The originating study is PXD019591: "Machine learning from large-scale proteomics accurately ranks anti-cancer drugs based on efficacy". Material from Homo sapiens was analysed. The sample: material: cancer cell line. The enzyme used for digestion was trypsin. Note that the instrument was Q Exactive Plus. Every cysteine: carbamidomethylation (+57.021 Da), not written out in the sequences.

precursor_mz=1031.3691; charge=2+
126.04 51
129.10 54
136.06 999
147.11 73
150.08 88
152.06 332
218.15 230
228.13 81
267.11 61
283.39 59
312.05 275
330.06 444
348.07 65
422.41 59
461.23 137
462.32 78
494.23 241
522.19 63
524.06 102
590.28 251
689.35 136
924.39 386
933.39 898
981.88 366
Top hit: VQEHEDS(ph)GDS(ph)EVENEAK, probability 90%
Mods: phosphorylation on S7 and phosphorylation on S10; Precursor mass error: -0.6 ppm; Intensity explained: 22%; Protein: U3 small nucleolar RNA-associated protein 18 homolog (UTP18, Q9Y5J1); Precursor neutral mass: 2060.724 Da
Peak annotations: 147.11 y1+ | 218.15 y2+ | 461.23 y4+ | 590.28 y5+ | 689.35 y6+ | 228.13 b2+ | 494.23 b4+ | 129.10 y1-H2O+